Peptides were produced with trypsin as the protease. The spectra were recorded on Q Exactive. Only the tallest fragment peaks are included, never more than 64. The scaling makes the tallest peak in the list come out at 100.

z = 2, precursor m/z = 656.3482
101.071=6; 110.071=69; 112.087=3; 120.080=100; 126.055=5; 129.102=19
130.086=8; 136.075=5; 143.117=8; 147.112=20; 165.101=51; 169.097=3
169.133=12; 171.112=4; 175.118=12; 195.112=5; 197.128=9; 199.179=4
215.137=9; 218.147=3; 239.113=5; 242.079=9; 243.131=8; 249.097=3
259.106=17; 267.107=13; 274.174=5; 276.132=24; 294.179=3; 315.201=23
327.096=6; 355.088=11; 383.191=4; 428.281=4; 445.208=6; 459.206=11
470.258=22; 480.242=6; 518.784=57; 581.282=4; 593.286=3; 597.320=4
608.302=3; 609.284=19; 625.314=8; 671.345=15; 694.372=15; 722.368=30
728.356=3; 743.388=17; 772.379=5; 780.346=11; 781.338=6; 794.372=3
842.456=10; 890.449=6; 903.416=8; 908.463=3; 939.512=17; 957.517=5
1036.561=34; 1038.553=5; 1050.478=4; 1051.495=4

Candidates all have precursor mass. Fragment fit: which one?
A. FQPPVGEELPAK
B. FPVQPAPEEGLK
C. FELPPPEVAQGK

A, that is, FQPPVGEELPAK. The number of matched b and y ions is 11 for A, 2 for B and 1 for C.

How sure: firm
Peaks accounted for: 101.071 [imm Q], 120.080 [imm F], 129.102 [y1-18], 130.086 [y1-17], 147.112 [y1], 169.097 [internal-PA], 169.133 [internal-PV-28], 195.112 [internal-PP], 197.128 [internal-PV], 215.137 [internal-EL-28], 218.147 [y2], 243.131 [internal-EL], 259.106 [b2-17], 276.132 [b2], 294.179 [internal-PPV], 315.201 [y3], 383.191 [internal-PVGE], 428.281 [y4], 470.258 [y9(2+)], 480.242 [internal-PPVGE], 518.784 [y10(2+)], 609.284 [internal-PPVGEE], 625.314 [internal-PVGEEL], 743.388 [y7], 842.456 [y8], 939.512 [y9], 1036.561 [y10]